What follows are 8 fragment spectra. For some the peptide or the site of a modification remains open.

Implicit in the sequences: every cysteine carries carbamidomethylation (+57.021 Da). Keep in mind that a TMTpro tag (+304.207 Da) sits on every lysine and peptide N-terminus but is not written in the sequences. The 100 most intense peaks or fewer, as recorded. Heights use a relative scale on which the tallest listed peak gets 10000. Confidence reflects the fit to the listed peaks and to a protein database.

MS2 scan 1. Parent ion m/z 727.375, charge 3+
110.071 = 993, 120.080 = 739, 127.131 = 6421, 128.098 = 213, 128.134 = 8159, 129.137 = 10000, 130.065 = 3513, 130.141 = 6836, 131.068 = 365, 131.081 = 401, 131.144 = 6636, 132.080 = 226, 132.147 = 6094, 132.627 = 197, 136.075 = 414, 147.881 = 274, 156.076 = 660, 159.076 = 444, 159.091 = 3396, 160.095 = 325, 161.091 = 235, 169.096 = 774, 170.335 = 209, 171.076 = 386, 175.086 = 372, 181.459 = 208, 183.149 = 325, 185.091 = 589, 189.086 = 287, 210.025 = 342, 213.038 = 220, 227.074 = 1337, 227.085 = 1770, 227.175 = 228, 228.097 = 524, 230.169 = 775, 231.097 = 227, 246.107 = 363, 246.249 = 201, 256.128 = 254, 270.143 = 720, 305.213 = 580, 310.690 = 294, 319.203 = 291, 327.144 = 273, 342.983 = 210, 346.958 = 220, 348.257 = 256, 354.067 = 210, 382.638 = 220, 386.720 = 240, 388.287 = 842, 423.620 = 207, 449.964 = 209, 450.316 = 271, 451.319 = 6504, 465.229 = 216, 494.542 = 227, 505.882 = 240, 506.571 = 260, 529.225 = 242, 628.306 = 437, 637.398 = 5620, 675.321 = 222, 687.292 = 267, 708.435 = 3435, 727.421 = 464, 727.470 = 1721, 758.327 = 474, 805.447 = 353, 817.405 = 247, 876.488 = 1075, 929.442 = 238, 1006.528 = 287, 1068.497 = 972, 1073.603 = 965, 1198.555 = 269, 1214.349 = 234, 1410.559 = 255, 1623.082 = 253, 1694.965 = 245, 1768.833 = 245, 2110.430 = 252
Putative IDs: none found

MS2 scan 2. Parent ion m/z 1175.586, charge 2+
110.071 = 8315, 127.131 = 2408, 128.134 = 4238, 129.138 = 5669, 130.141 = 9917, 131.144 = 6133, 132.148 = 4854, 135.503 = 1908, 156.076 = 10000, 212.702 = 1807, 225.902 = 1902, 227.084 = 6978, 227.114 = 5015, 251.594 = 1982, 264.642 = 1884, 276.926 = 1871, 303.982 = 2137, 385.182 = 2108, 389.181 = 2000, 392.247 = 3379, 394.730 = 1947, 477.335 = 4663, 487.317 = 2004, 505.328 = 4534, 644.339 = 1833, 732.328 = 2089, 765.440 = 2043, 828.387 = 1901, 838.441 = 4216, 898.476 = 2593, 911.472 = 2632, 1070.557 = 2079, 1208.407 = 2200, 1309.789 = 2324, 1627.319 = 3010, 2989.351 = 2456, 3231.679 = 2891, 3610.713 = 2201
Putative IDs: none found

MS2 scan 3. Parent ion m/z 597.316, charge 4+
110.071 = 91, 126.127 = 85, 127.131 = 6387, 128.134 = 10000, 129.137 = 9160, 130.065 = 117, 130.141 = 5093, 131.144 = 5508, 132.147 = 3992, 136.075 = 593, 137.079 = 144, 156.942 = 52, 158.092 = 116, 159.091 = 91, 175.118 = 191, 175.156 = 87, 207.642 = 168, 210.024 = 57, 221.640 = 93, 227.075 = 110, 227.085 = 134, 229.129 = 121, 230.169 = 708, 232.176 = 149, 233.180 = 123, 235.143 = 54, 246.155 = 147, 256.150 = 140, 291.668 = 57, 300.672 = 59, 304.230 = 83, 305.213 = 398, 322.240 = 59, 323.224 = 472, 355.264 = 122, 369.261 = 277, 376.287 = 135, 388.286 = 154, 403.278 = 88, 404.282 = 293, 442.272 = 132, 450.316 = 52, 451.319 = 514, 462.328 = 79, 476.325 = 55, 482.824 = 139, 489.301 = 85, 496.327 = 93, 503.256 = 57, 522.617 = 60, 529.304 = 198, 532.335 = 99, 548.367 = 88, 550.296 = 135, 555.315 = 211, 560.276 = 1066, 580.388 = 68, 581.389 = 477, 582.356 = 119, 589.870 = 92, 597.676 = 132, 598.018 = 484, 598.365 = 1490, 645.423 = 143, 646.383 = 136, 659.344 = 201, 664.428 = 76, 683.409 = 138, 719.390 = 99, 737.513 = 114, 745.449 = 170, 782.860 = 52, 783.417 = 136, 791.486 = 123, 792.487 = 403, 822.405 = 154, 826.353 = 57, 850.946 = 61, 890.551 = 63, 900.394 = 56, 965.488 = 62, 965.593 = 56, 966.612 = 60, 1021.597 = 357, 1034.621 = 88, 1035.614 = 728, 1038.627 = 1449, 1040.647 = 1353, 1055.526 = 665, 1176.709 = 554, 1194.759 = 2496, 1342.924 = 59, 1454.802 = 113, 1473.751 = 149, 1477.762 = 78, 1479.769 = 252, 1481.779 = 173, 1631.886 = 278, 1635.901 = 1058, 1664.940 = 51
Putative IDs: none found

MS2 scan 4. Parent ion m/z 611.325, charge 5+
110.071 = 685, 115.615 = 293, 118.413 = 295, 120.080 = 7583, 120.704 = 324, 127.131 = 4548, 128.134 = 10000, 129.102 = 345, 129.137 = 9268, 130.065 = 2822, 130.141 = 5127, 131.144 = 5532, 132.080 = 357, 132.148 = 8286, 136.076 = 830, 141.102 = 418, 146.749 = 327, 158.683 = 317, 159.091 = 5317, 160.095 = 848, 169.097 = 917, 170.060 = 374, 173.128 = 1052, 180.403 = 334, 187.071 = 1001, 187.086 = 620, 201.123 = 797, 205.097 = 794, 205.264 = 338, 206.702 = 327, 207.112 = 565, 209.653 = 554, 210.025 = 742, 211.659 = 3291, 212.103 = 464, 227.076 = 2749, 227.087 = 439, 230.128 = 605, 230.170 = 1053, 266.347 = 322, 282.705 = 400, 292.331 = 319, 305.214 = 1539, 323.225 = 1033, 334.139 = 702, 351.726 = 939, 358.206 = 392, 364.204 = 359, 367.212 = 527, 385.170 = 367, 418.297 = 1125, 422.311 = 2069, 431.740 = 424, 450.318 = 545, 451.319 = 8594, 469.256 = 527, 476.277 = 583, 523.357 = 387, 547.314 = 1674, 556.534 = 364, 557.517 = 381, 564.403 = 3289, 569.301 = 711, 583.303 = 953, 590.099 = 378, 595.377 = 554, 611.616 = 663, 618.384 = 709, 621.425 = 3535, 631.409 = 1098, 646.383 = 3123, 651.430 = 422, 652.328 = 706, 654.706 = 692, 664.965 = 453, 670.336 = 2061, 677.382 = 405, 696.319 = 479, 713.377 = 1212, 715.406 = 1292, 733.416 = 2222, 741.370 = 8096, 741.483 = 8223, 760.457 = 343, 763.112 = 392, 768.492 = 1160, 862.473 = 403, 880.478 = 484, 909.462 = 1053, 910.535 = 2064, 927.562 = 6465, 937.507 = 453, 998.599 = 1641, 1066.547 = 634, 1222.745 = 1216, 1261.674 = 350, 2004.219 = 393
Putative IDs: no reliable match

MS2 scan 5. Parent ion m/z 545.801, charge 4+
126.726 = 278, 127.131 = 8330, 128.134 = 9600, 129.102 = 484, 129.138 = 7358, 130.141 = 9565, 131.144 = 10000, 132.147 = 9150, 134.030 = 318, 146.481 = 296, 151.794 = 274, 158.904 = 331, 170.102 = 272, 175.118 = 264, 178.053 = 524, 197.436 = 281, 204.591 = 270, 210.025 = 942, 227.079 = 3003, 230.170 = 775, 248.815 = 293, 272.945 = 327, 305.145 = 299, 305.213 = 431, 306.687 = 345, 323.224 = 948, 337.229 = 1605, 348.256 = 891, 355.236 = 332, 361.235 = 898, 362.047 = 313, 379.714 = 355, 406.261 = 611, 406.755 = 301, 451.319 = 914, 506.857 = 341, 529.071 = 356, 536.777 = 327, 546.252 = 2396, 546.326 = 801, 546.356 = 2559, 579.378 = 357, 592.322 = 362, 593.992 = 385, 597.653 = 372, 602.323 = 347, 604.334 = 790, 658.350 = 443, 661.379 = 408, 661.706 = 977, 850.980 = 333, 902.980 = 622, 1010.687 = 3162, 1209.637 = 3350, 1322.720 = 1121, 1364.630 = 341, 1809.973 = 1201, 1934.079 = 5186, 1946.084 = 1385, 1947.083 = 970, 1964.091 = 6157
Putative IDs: unknown

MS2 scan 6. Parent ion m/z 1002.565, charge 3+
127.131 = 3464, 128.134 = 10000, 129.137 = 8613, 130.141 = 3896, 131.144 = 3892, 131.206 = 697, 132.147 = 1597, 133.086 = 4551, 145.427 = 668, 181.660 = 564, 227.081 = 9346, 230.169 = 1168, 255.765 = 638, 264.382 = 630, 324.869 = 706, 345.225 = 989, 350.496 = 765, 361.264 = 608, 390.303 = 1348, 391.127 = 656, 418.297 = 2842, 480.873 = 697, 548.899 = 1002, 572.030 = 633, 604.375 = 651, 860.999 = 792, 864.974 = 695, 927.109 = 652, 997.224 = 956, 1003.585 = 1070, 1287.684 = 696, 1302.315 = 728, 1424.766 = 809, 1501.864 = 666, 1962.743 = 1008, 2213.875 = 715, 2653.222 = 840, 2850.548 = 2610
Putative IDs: unidentified

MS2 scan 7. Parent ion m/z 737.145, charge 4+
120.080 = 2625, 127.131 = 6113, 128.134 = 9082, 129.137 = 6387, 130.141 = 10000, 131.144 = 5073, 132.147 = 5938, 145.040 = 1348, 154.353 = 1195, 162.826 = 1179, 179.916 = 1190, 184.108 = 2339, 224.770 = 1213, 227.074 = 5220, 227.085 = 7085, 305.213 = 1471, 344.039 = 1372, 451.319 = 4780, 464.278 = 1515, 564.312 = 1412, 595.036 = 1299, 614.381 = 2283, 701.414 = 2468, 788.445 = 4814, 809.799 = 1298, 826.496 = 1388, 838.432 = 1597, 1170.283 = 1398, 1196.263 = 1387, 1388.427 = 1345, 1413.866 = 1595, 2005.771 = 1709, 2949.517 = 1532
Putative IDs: no confident match

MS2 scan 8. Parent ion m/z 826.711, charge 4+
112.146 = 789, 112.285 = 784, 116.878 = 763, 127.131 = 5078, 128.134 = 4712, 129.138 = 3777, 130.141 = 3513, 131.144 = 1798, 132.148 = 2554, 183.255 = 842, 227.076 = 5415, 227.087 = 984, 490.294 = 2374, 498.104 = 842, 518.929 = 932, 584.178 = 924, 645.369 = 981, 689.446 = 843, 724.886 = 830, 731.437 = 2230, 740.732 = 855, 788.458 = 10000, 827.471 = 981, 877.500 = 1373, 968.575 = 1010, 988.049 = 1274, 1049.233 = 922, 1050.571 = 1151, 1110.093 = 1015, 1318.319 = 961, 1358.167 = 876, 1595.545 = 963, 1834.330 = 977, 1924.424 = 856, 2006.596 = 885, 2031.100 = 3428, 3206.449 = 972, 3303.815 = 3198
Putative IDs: unassigned

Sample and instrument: Taxon: Rattus norvegicus. Photo-proximity labeling with antibody-conjugated flavin photocatalysts was used in live primary rat neurons to biotinylate and recover proteins near the GluA1 subunit of AMPA receptors. Enriched proteins were quantified by TMT multiplexed proteomics to find interactors, leading to a calcium sensor involved in homeostatic plasticity. The proteins underwent trypsin digestion. Data were collected on Orbitrap Exploris 480. The software merged each recognised isotope cluster into one peak at charge 1.